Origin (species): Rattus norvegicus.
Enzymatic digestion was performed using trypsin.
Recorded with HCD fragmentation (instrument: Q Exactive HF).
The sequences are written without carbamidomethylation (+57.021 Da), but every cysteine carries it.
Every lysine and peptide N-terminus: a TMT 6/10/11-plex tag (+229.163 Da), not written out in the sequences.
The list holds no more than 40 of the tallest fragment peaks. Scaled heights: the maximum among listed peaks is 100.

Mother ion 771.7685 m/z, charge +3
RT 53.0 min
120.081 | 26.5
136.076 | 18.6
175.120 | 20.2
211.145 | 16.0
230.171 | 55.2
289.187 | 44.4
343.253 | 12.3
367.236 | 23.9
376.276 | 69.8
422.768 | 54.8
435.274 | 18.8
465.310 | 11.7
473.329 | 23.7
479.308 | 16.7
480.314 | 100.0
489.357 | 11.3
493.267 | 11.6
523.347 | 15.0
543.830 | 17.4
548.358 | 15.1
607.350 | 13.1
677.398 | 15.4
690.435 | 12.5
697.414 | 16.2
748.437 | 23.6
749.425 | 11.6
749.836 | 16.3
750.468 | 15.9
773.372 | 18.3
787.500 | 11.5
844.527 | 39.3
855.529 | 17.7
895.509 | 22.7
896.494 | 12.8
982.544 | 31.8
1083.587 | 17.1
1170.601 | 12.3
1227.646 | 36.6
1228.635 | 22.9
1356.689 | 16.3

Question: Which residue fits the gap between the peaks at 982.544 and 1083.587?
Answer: Gap of 101.043 observed, consistent with residue mass 101.048 for threonine (T).

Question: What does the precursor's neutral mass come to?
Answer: Multiplying (m/z − 1.00728) by 3 gives a neutral mass of 2312.284 Da.

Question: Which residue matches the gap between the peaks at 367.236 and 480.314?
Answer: For a gap of 113.078, the match is leucine or isoleucine (L/I), with residue mass 113.084.

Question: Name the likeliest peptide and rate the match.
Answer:
#1 HLPPLGLEGSTSFAELLFR | 99%

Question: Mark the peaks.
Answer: imm. F 120.081 | y1 175.120 | internal-LP 211.145 | cleaved tag 230.171 | b3^2 289.187 | b1 367.236 | b6^2 422.768 | y3 435.274 | b7^2 479.308 | b2 480.314 | b8^2 543.830 | y4 548.358 | internal-PPLGLE 607.350 | y5 677.398 | y6 748.437 | b5 787.500 | b6 844.527 | y7 895.509 | y8 982.544 | y9 1083.587 | y10 1170.601 | y11 1227.646 | y12 1356.689

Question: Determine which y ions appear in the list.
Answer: y1, y3, y4, y5, y6, y7, y8, y9, y10, y11 and y12.